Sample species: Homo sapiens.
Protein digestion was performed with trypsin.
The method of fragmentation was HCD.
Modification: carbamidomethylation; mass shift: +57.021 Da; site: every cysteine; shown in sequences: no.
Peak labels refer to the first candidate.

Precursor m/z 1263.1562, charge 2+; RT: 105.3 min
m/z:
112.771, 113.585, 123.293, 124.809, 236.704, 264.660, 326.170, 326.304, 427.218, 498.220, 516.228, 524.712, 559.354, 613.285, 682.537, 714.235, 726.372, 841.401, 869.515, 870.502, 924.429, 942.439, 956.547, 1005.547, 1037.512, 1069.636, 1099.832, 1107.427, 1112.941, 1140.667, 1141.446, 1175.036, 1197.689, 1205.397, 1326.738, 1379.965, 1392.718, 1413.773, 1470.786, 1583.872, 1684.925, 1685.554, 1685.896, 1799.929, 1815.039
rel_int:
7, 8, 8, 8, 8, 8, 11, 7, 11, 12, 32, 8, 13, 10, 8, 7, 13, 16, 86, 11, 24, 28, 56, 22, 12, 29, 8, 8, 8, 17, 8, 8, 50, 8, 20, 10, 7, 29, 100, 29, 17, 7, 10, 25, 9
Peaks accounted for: 559.354: y5 | 869.515: y9 | 956.547: y10 | 1069.636: y11 | 1140.667: y12 | 1197.689: y13 | 1326.738: y14 | 1413.773: y15 | 1470.786: y16 | 1583.872: y17 | 1684.925: y18 | 1799.929: y19 | 1005.547: y21^2+ | 516.228: b5 | 613.285: b6 | 726.372: b7 | 841.401: b8 | 942.439: b9 | 498.220: b5-H2O | 924.429: b9-H2O | 1037.512: b10-H2O | 326.170: int. DPL | 427.218: int. PLDT
Peptide call: (ac)-VTASDPLDTLGSEGALSPGGVASLLR (confident, 99%)
PTMs: acetylation on the N-terminus
Calculated mass: 2524.3021 Da
Bond coverage: 14 of 25
Observed mass: 2524.298 Da
Residues whose order the peaks leave open: V1-D5, P18-V21, A22-R26